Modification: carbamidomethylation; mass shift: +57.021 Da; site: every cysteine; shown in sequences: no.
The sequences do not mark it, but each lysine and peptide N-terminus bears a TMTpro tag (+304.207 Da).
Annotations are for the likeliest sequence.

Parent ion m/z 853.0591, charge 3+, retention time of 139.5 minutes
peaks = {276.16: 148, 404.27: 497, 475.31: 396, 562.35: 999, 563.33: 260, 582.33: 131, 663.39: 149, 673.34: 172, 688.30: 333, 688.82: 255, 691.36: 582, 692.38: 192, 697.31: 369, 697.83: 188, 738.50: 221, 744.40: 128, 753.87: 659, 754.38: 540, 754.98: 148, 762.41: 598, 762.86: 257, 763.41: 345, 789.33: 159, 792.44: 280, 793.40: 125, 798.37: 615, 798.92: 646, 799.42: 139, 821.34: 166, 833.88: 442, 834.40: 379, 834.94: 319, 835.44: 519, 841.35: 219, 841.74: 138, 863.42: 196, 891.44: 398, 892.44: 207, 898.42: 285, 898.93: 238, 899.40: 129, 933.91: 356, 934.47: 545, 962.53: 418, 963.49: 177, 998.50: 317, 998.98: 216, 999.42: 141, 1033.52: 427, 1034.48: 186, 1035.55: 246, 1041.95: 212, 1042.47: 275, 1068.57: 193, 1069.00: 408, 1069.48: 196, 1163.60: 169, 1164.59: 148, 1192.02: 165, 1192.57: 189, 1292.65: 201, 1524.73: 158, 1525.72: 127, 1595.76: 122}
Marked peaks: y2+ +TR at 276.16; y3+ +Q at 404.27; y4+ +A at 475.31; y5+ +S at 562.35; y6+ +E at 691.36; y7+ +A at 762.41; y8+ +E at 891.44; y9+ +A at 962.53; y10+ +A at 1033.52; b4+ at 663.39; b5+ +E at 792.44; b6+ +A at 863.42; b8+ +GN[Deamidated] at 1035.55; b10+ +GA at 1163.60; b11+ +E at 1292.65; b12++ +T at 697.31; b13+ +M at 1524.73; b13++ at 762.86; b14+ +A at 1595.76; b14++ at 798.37; b15++ +A at 833.88; b16++ +E at 898.42; b17++ +A at 933.91; b18++ +E at 998.50; b19++ +S at 1041.95; b22++ +AQT at 1192.02; y6-H2O+ at 673.34; y7-H2O+ at 744.40; b12-H2O++ at 688.30; b13-H2O++ at 753.87; b20-H2O++ at 1068.57; a6+ at 835.44; y5+ isotope at 563.33; y6+ isotope at 692.38; b5+ isotope at 793.40; y8+ isotope at 892.44; y9+ isotope at 963.49; y10+ isotope at 1034.48; b13+ isotope at 1525.72
Top hit: SEAAEAGN[Deamidated]GAETMAAEAESAQTR (95%)
Modifications: deamidation on N8; Chemical formula: C95[13C]7H166N28[15N]2O44S; Intensity explained: 65%; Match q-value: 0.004; Taxon: Homo sapiens

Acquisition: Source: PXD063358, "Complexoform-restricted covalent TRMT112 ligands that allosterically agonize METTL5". The origin of the sample is Homo sapiens. The sample: strain: Ramos; material: cells; extract: streptavidin enrichment of probe-labelled proteins (protein-directed ABPP); method: TMT multiplex, MS3, Orbitrap; multiplexed conditions: DMSO or competitors FWG-1A, FWG-1B, FWG-2A, FWG-2B (50 µM, 3 h) followed by alkyne probes FWG-3A, FWG-3B, FWG-4A, FWG-4B (10 µM, 1 h); fraction: 02. enzyme=trypsin. Fragmentation mode: CID. The fragment scans are low resolution (about ±0.5 m/z).